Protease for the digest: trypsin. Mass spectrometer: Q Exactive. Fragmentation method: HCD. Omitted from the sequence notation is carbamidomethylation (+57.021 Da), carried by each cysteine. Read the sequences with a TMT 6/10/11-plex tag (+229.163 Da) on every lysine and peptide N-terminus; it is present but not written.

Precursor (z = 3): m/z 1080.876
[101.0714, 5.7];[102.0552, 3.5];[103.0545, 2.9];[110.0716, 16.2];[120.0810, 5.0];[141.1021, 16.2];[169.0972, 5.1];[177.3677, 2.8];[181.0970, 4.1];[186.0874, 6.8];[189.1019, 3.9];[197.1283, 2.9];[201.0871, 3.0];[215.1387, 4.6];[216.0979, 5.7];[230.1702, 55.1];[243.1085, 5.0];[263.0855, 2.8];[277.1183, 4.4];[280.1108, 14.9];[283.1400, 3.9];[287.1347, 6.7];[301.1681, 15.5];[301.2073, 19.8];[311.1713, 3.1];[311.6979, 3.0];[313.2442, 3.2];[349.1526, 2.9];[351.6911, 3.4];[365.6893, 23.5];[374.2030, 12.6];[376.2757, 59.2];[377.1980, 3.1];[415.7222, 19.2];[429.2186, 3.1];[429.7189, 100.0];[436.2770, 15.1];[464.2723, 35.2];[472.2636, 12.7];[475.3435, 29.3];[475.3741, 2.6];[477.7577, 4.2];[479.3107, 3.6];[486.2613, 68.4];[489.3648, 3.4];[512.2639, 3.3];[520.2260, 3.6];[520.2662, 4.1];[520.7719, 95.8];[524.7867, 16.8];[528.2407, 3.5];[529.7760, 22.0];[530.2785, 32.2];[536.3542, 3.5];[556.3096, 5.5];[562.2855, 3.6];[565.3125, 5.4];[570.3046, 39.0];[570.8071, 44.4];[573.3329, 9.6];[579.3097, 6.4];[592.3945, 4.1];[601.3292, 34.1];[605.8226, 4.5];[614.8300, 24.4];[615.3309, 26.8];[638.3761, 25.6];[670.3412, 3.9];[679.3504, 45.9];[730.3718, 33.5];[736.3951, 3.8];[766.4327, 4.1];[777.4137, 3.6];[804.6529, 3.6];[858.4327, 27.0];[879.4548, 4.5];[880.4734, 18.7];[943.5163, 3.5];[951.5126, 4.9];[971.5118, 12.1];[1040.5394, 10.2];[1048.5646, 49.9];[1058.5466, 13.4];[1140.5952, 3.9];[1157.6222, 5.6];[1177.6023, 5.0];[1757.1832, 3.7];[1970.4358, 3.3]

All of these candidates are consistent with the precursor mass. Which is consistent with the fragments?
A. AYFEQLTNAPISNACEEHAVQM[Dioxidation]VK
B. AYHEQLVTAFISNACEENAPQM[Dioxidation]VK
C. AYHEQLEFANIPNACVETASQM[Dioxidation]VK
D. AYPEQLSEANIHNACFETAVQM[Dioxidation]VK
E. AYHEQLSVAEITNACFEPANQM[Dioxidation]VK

E

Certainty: very likely
Matched peaks: 101.0714 -> imm Q, 102.0552 -> imm E, 110.0716 -> imm H, 120.0810 -> imm F, 141.1021 -> internal PA-28, 169.0972 -> internal PA, 186.0874 -> internal NA, 197.1283 -> internal IT-18, 201.0871 -> internal AE, 215.1387 -> internal IT, 216.0979 -> internal TN, 230.1702 -> tag ion, 243.1085 -> internal NQ, 277.1183 -> internal FE, 283.1400 -> internal PAN, 287.1347 -> internal TNA, 301.1681 -> b3^2, 301.2073 -> b1, 365.6893 -> b4^2, 376.2757 -> y1, 429.7189 -> b5^2, 436.2770 -> a2, 464.2723 -> b2, 475.3435 -> y2, 486.2613 -> b6^2, 520.7719 -> b7-18^2, 524.7867 -> y7^2, 529.7760 -> b7^2, 570.3046 -> b8-18^2, 570.8071 -> b8-18^2 isotope, 573.3329 -> a3, 579.3097 -> b8^2, 601.3292 -> b3, 605.8226 -> b9-18^2, 614.8300 -> b9^2, 615.3309 -> b9^2 isotope, 638.3761 -> y3, 670.3412 -> b10-18^2, 679.3504 -> b10^2, 730.3718 -> b4, 766.4327 -> y4, 777.4137 -> b12-18^2, 858.4327 -> b5, 880.4734 -> y5, 943.5163 -> a6, 951.5126 -> y6, 971.5118 -> b6, 1040.5394 -> b7-18, 1048.5646 -> y7, 1058.5466 -> b7, 1140.5952 -> b8-17, 1157.6222 -> b8, 1177.6023 -> y8